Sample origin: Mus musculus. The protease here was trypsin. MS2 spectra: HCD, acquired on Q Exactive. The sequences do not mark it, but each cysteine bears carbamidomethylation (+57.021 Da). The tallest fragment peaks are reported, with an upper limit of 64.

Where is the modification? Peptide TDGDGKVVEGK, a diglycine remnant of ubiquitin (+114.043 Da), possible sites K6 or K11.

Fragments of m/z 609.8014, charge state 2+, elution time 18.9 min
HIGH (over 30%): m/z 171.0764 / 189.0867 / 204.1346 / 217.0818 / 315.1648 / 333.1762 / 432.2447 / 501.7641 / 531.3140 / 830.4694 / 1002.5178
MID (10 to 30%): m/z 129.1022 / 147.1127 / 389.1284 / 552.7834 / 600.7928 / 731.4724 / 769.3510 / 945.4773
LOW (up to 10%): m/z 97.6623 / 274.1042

ion(s): y2 at 204.1346, y4 at 432.2447 and y5 at 531.3140 | fits: K6 | does not fit: K11. The peptide is TDGDGK(gg)VVEGK; the site is K6.

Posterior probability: 0.99
Ion assignments: {"129.1022": "y1-H2O", "147.1127": "y1", "189.0867": "a2", "204.1346": "y2", "217.0818": "b2", "274.1042": "b3", "315.1648": "y3-H2O", "333.1762": "y3", "389.1284": "b4", "432.2447": "y4", "501.7641": "y9++", "531.3140": "y5", "600.7928": "p-H2O++", "769.3510": "b7-H2O", "830.4694": "y7", "1002.5178": "y9"}